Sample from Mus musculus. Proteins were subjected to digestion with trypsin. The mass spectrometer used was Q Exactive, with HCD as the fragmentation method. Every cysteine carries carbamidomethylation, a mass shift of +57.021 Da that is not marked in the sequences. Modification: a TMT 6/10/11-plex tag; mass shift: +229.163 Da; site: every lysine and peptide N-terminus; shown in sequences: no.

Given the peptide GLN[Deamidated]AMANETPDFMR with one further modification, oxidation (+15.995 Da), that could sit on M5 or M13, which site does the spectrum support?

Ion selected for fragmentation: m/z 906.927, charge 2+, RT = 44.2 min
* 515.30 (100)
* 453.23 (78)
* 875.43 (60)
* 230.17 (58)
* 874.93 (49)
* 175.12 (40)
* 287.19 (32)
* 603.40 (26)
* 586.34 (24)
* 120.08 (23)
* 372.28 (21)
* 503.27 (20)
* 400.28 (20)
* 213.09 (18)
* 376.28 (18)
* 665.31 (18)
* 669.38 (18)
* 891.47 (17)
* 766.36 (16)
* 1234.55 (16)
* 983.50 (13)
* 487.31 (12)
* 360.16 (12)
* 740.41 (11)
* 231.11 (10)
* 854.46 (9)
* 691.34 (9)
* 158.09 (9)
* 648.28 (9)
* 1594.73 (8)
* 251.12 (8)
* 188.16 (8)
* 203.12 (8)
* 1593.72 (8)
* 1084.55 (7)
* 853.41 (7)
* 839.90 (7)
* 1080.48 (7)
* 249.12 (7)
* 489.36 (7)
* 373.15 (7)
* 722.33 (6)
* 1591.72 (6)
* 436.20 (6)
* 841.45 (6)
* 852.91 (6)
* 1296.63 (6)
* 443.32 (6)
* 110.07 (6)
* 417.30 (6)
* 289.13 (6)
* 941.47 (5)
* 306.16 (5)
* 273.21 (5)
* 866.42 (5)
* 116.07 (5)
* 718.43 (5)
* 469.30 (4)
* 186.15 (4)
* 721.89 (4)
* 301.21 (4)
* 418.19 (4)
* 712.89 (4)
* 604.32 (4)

The modification is placed on M5, which gives GLN[Deamidated]AM[Oxidation]ANETPDFMR. The signal assigned to y3 at 453.23, y5 at 665.31 and y6 at 766.36 is compatible with M5 and not with M13.

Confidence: very high, 99%
Ion assignments: 120.08 is imm F; 158.09 is y1-NH3; 175.12 is y1; 213.09 is PD internal; 230.17 is cleaved tag; 287.19 is b1; 289.13 is y2-NH3; 306.16 is y2; 360.16 is PDF internal; 372.28 is a2; 400.28 is b2; 436.20 is y3-NH3; 453.23 is y3; 487.31 is a3; 515.30 is b3; 586.34 is b4; 648.28 is y5-NH3; 665.31 is y5; 669.38 is b5-CH4SO; 740.41 is b6-CH4SO; 766.36 is y6; 854.46 is b7-CH4SO; 874.93 is precursor-CH4SO++; 875.43 is precursor-CH4SO++ iso1; 983.50 is b8-CH4SO; 1080.48 is y9; 1084.55 is b9-CH4SO; 1234.55 is y11-CH4SO; 1296.63 is b11-CH4SO